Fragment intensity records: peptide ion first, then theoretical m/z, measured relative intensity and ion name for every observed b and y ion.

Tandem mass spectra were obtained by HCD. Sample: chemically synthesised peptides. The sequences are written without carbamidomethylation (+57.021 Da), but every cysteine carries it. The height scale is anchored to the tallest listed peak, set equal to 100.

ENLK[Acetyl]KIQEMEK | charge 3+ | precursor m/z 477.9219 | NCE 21
147.113   5 = y1
244.093   6 = b2
276.155   2 = y2
332.652   4 = y5++
389.194   6 = y6++
407.196   6 = y3
453.242   100 = y7++
536.238   20 = y4
538.294   81 = y8++
594.836   58 = y9++
651.858   9 = y10++
664.297   26 = y5
777.381   8 = y6
905.476   2 = y7

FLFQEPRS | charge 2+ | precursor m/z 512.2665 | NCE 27
261.160   27 = b2
359.204   20 = y3
382.190   16 = y6++
408.228   3 = b3
438.732   3 = y7++
488.246   17 = y4
616.305   31 = y5
763.373   100 = y6
876.457   10 = y7

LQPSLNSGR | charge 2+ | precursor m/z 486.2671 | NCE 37
175.119   4 = y1
232.140   2 = y2
242.150   13 = b2
319.172   3 = y3
365.696   8 = y7++
433.215   8 = y4
546.299   10 = y5
633.331   22 = y6
730.384   100 = y7

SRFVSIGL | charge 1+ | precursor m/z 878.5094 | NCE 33
189.123   14 = y2
244.140   100 = b2
391.209   36 = b3
490.277   28 = b4
577.309   69 = b5
690.393   28 = b6
747.415   56 = b7

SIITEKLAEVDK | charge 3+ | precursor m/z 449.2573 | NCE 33
147.113   46 = y1
201.123   67 = b2
262.140   53 = y2
361.208   31 = y3
401.737   21 = y7++
466.258   13 = y8++
490.251   28 = y4
516.782   100 = y9++
544.298   23 = b5
561.288   72 = y5
573.324   80 = y10++
674.372   87 = y6
802.467   64 = y7
931.509   43 = y8
1032.557   34 = y9

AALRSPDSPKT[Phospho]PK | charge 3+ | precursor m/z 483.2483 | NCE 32
143.081   15 = b2
147.113   22 = y1
244.166   100 = y2
256.166   3 = b3
325.667   16 = y5++
356.193   4 = b7++
369.183   11 = y6++
399.709   4 = b8++
412.267   9 = b4
425.180   4 = y3
499.299   8 = b5
512.283   4 = b10++
553.275   11 = y4
602.790   9 = b11++
650.327   26 = y5
653.332   22 = y11++
688.850   17 = y12++
711.378   65 = b7
737.359   8 = y6
798.410   47 = b8
1023.558   4 = b10

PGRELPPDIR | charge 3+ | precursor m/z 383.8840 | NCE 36
175.119   27 = y1
220.616   12 = b4++
250.645   1 = y4++
277.158   5 = b5++
288.203   100 = y2
299.171   3 = y5++
311.183   11 = b3
325.685   1 = b6++
403.230   6 = y3
440.225   28 = b4
500.283   25 = y4
553.309   27 = b5
597.336   7 = y5